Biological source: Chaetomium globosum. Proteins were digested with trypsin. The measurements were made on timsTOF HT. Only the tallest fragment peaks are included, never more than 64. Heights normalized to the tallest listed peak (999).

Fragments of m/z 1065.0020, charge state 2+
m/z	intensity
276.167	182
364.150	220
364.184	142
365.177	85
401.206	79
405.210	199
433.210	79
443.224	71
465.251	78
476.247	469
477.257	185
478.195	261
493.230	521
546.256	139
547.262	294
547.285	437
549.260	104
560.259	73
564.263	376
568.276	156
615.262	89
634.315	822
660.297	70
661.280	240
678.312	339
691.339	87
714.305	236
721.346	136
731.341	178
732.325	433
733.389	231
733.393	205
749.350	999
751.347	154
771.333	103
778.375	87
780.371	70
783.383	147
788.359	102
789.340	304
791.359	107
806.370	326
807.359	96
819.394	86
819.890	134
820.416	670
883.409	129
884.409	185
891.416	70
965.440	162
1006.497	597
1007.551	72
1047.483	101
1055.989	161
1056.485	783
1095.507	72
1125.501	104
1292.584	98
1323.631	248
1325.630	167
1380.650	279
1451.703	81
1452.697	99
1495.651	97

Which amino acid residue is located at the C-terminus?
Arginine (R)

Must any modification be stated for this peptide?
No reportable modification.

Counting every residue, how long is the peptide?
20 residues in total.

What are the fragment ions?
276.167 [y2]; 364.150 [internal YEA]; 364.184 [b3]; 405.210 [y3]; 476.247 [y4]; 478.195 [internal YEAN]; 493.230 [b4]; 546.256 [b5-H2O]; 547.285 [y5]; 564.263 [b5]; 634.315 [y6]; 660.297 [b6-H2O]; 661.280 [b6-NH3]; 678.312 [b6]; 731.341 [b7-H2O]; 732.325 [b7-NH3]; 733.389 [y7]; 749.350 [b7]; 778.375 [a8]; 783.383 [y15²⁺]; 788.359 [b8-H2O]; 789.340 [b8-NH3]; 806.370 [b8]; 820.416 [y8]; 883.409 [y17²⁺]; 1006.497 [y9]; 1055.989 [precursor-H2O²⁺]; 1056.485 [precursor-NH3²⁺]; 1323.631 [y12]; 1380.650 [y13]; 1451.703 [y14]; 1452.697 [y14+i]

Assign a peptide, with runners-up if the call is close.
SLYEANAGPGYWSVSAAETR (0.99)

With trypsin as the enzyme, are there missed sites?
Count: 0.

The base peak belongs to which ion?
m/z 749.350 is assigned as b7, that is, the first 7 residues (SLYEANA), charge 1+.

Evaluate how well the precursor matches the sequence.
The error is +1.5 ppm, given a calculated m/z of 1065.0004.